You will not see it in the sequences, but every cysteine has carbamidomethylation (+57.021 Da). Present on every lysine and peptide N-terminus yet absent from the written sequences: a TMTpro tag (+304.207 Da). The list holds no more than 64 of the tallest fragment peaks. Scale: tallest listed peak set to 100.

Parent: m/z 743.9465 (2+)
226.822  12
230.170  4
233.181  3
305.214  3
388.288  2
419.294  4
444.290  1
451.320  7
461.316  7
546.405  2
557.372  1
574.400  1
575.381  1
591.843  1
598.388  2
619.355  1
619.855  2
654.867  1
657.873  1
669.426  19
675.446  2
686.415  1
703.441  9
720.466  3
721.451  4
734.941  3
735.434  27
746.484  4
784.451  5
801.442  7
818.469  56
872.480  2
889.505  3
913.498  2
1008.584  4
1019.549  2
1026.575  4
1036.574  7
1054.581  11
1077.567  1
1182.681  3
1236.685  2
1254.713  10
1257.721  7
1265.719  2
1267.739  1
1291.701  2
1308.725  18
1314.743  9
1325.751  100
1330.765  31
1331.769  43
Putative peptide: RIEDAFK
Est. probability: 0.99
Alternative assignments: none in contention
Modifications: only the fixed ones
Molecular formula: C55[13C]14H113N13[15N]4O18
Explained intensity: 38%
Bonds covered: 6 of 6
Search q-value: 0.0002
Organism: Bdellovibrio bacteriovorus
Neutral mass: 1485.878 Da
Ion assignments: 818.469 b4+, 735.434 precursor-NH3++, 669.426 y3+, 703.441 b3+, 451.320 y1+, 461.316 b1+, 801.442 b4-NH3+, 1036.574 b6+, 784.451 y4+, 1026.575 y6+, 1008.584 a6+, 889.505 b5+, 734.941 precursor-H2O++, 305.214 intact tag, 675.446 a3+, 598.388 y2+, 546.405 a2+, 1019.549 b6-NH3+, 872.480 b5-NH3+, 913.498 y5+, 557.372 b2-NH3+, 574.400 b2+, 686.415 b3-NH3+

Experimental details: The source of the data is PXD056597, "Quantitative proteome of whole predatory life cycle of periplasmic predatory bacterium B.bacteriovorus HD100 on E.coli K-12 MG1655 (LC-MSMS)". The sample originates from Bdellovibrio bacteriovorus HD100. Sample conditions: strain: HD100 and K-12 MG1655; material: cell pellet; genotype: wild type; medium: Ca/HEPES buffer. Digestion of the proteins employed trypsin. Data acquired on Orbitrap Fusion Lumos.